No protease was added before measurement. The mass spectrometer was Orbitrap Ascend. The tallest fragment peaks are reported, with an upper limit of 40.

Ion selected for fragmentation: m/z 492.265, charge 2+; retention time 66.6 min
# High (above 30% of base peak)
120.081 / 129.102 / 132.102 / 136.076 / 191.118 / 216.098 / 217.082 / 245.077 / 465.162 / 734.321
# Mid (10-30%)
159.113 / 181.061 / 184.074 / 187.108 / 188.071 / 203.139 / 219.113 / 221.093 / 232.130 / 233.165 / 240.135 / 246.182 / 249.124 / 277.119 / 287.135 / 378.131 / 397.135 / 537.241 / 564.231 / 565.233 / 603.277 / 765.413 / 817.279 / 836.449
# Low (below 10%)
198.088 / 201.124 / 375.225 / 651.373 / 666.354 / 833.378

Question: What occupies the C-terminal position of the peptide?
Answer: Valine, V.

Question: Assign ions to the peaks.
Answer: 246.18 (y2) | 375.23 (y3) | 651.37 (y5) | 765.41 (y6) | 836.45 (y7) | 219.11 (b2) | 191.12 (a2) | 120.08 (imm. F) | 136.08 (imm. Y)

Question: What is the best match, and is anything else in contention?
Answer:
* FANYIEKV (99%)

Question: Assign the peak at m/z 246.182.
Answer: The peak at m/z 246.182 is the ion y2, which here means the last 2 residues (KV), charge 1+.